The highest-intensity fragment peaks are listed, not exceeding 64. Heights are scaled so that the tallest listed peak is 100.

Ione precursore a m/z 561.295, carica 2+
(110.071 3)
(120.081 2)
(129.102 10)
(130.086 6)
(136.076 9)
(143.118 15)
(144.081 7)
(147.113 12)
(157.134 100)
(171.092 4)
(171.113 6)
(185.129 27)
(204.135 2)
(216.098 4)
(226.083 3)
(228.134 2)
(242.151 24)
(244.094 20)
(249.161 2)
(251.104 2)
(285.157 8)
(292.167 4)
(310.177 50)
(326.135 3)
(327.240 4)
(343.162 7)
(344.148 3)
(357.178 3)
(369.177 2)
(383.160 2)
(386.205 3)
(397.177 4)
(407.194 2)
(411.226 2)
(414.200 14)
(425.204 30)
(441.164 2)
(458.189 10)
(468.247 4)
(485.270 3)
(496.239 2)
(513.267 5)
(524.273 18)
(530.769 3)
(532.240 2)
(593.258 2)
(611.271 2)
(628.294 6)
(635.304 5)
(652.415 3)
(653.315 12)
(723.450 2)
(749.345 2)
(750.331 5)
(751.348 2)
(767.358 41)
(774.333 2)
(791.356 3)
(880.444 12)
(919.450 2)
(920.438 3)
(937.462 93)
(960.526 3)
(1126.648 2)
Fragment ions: y1 +K = 147.113; y2 +Y = 310.177; y3 +D = 425.204; y4 +V = 524.273; y5 +E = 653.315; y6 +N = 767.358; y7 +L = 880.444; y8 +G = 937.462; b2 +AL = 185.129; b3 +G = 242.151; y1-H2O = 129.102; y1-NH3 = 130.086; y2-H2O = 292.167; y3-H2O = 407.194; y5-H2O = 635.304; y6-H2O = 749.345; y6-NH3 = 750.331; y8-H2O = 919.450; y8-NH3 = 920.438; a2 = 157.134; internal LG-CO = 143.118; internal LG = 171.113; internal NE-CO = 216.098; internal NE-H2O = 226.083; internal LN = 228.134; internal NE = 244.094; internal GLN = 285.157; internal EVD-H2O = 326.135; internal NEV = 343.162; internal EVD = 344.148; internal LNE = 357.178; internal GLNE = 414.200; internal NEVD = 458.189; imm. Y = 136.076
Sequence: ALGLNEVDYK [0.99]
Calculated mass: 1120.5764 Da
Intensity explained: 87%
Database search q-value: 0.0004
Organism: Mus musculus
Precursor neutral mass: 1120.575 Da
Residues the ladder does not order: A1-L2

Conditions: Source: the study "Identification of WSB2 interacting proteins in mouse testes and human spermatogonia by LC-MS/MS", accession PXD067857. The study's record names Homo sapiens and Mus musculus. Experimental condition: material: testis lysate; treatment: control IgG pull-down. The proteins had been digested by trypsin. Recorded on Orbitrap Fusion Lumos. Charge deconvolution was applied to those fragments whose charge was readable.